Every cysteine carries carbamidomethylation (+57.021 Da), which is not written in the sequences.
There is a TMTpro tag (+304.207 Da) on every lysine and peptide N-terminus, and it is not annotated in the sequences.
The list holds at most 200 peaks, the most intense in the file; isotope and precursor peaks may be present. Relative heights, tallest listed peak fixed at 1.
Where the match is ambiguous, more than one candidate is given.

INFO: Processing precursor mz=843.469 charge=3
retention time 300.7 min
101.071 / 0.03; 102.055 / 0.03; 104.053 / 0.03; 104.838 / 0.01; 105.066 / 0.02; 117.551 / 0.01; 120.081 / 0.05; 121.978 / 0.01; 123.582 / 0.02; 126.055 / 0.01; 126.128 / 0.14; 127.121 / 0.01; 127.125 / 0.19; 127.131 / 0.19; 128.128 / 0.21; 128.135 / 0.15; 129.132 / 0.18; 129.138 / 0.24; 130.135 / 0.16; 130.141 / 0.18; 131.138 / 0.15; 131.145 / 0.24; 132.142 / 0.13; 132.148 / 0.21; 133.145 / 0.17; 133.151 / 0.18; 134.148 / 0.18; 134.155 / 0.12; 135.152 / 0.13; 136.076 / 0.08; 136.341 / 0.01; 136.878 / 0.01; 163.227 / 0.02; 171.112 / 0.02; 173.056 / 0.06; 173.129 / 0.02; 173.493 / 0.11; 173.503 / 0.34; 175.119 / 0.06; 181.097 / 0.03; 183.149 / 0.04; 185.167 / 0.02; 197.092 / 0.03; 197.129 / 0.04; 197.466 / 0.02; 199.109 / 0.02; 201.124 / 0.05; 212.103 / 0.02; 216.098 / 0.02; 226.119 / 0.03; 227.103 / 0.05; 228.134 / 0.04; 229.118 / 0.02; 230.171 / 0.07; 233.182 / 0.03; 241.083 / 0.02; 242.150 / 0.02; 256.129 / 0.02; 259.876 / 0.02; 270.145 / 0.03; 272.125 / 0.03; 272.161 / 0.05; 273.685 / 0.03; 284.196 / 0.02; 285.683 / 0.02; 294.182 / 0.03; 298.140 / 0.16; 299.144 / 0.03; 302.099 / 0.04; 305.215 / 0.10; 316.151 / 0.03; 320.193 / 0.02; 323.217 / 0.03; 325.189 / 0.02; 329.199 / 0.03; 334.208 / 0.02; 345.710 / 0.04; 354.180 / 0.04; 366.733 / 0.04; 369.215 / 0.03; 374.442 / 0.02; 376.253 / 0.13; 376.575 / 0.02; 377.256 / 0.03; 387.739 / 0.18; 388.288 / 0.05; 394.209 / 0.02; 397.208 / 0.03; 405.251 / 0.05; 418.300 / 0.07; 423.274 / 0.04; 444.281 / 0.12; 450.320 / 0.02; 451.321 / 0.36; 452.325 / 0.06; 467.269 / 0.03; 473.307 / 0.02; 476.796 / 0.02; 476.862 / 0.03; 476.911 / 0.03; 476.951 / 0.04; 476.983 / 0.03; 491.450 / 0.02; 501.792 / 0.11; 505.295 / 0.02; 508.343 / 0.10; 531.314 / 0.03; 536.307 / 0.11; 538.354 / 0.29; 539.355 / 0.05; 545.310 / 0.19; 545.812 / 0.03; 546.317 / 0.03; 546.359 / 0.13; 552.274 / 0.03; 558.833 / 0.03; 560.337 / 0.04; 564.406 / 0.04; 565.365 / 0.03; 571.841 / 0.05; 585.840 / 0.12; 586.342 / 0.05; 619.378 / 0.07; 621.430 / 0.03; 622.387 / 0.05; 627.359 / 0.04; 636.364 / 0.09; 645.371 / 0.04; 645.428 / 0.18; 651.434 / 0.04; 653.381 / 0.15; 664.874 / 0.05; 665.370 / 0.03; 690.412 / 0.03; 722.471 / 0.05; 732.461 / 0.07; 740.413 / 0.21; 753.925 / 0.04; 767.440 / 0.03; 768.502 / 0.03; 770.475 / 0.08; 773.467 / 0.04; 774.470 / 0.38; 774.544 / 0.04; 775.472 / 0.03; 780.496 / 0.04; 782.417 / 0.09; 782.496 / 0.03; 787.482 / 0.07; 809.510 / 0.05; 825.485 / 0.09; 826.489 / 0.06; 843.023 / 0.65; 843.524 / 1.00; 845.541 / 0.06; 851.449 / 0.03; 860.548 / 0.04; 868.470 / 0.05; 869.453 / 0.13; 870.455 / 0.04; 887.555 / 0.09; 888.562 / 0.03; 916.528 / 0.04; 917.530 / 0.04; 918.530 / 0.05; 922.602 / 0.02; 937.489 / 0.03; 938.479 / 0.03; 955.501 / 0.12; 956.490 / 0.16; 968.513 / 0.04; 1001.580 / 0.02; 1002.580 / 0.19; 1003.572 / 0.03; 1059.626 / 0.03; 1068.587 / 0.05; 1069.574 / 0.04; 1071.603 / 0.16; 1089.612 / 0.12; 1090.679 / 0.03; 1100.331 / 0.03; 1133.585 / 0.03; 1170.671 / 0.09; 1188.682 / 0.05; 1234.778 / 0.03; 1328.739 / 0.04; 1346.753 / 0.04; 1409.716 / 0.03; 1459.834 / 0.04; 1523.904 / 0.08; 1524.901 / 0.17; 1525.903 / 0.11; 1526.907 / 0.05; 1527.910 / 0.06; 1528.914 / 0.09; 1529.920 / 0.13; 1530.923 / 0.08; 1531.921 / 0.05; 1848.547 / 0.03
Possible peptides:
1. LQVELDSVTGLLSQ[+0.9840]SDSK - 80%
2. LQVELDSVTGLLSQSDSK isolated at M+1 - 15%
Protein match: Myosin-9 (Myh9, Q8VDD5); Organism: Mus musculus; Precursor neutral mass: 2527.385 Da
Peak labels (top candidate):
Q immonium 101.07
E immonium 102.06
tag reporter 126.13
tag reporter 127.12
tag reporter 127.13
tag reporter 127.13
tag reporter 128.13
tag reporter 128.14
tag reporter 129.13
tag reporter 129.14
tag reporter 130.14
tag reporter 130.14
tag reporter 131.14
tag reporter 131.15
tag reporter 132.14
tag reporter 132.15
tag reporter 133.15
tag reporter 133.15
tag reporter 134.15
tag reporter 134.16
tag reporter 135.15
TGL internal 272.16
GLL internal 284.20
LDS-H2O internal 298.14
LDS-H2O internal isotope 299.14
cleaved tag 305.22
LDS internal 316.15
b1 418.30
y1 451.32
y1 isotope 452.33
y2 538.35
y2 isotope 539.36
b2 546.36
b3 645.43
y3 653.38
y4 740.41
b4 774.47
b4 isotope 775.47
y5-H2O 851.45
y5 869.45
y5 isotope 870.46
b5 887.56
b5 isotope 888.56
y6-H2O 938.48
y6 956.49
b6 1002.58
y7 1069.57
b7-H2O 1071.60
b7 1089.61
b8-H2O 1170.67
b8 1188.68
b10-H2O 1328.74
b10 1346.75
b11 1459.83

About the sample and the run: The specimen is from Mus musculus. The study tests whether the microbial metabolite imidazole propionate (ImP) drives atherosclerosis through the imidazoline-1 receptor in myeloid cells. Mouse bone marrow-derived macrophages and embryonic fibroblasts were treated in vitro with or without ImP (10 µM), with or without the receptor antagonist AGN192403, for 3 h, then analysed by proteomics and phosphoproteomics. Enzyme: trypsin. MS2 spectra: HCD, acquired on Orbitrap Fusion.